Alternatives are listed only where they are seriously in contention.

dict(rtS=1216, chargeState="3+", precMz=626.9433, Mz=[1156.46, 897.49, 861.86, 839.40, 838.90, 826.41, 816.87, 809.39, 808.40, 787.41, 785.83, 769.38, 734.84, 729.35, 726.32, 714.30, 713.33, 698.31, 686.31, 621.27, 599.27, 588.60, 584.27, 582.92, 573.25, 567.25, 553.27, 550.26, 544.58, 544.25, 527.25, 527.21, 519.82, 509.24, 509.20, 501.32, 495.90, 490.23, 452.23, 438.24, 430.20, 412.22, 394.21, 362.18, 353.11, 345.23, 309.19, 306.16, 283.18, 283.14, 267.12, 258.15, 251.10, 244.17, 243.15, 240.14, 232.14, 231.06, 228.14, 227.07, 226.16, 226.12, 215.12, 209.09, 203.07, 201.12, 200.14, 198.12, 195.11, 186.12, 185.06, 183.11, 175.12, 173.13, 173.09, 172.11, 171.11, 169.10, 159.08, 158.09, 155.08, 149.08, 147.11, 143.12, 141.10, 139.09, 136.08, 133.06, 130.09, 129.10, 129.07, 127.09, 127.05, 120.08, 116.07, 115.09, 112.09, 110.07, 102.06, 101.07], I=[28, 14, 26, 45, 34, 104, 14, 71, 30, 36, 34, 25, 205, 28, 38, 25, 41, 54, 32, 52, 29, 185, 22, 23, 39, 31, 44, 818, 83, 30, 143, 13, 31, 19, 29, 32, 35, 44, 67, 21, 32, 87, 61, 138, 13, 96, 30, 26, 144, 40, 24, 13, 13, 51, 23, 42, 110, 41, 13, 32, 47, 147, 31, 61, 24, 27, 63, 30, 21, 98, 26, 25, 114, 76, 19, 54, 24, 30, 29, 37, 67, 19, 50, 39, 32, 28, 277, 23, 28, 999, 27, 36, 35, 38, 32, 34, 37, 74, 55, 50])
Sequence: DDYPSRGYSDRDGYGR [0.90]
Elemental formula: C78H111N25O30
Calculated mass: 1877.7929 Da
Precursor mass error: +8.1 ppm
Share of listed intensity explained: 35%
Bond coverage: 9 of 15
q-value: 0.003
Source protein: RNA-binding motif protein, X chromosome (RBMX, P38159)
Protein's organism: Homo sapiens
Observed mass: 1877.808 Da
Stretches of unproven order: P4-R6, G7-D10, G13-Y14
Labelled peaks: 175.12 = y1; 232.14 = y2; 452.23 = y4; 567.25 = y5; 362.18 = y6^2+; 573.25 = y10^2+; 495.90 = y13^3+; 550.26 = y14^3+; 588.60 = y15^3+; 231.06 = b2; 1156.46 = b10; 714.30 = b12^2+; 158.09 = y1-17; 215.12 = y2-17; 686.31 = y12-17^2+; 734.84 = y13-17^2+; 203.07 = a2; 621.27 = precursor-17^3+; 112.09 = R-17 immonium; 136.08 = Y immonium

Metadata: Species of origin: Homo sapiens. The study identifies chromatin-bound proteins interacting with ARID1A, BRG1 and estrogen receptor alpha in MCF7 breast cancer cells, and with estrogen receptor alpha in ER-positive patient-derived xenografts, using RIME (rapid immunoprecipitation mass spectrometry of endogenous proteins). IgG pull-downs serve as controls, and xenograft samples were quantified by TMT-multiplexed qPLEX-RIME. Sample details: treatment: BRG1 immunoprecipitation; extract: chromatin-bound proteins (RIME); method: Q Exactive HF, data-dependent MS2, label-free. Digested with trypsin. Fragmentation technique: HCD.